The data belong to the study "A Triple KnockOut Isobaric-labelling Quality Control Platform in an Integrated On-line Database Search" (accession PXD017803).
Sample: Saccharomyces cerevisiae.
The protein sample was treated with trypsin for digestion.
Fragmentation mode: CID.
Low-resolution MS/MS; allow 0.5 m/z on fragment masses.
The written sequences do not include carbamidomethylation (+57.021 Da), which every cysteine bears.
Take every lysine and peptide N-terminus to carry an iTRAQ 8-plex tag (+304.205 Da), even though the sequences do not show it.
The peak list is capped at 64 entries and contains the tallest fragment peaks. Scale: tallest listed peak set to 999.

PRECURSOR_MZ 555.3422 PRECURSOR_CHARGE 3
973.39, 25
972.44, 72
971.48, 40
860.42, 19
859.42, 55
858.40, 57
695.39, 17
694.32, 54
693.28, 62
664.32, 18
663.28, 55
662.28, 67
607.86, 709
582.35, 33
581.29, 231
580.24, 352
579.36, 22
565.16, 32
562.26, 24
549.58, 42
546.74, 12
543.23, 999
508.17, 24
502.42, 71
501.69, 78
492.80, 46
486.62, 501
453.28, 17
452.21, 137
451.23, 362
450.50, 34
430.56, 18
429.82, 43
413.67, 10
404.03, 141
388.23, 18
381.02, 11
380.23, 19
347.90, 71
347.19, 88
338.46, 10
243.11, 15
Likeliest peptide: DEIPVLLEK (0.99)
Molecular formula: C62[13C]14H130N16[15N]2O22
Monoisotopic mass: 1663.0017 Da
Error: +1.8 ppm
Matched intensity: 64%
Bonds covered: 5 of 8
Protein: Elongation factor 2 (EFT1, P32324)
Protein's organism: Saccharomyces cerevisiae
Order taken from the database: D1-I3, P4-V5
Peak assignments: 347.19 is y3++; 404.03 is y4++; 429.82 is b5++; 451.23 is y1; 452.21 is y1 isotope; 486.62 is b6++; 492.80 is y6-H2O++; 501.69 is y6++; 543.23 is b7++; 562.26 is y2-H2O; 580.24 is y2; 662.28 is b3; 693.28 is y3; 858.40 is b5; 971.48 is b6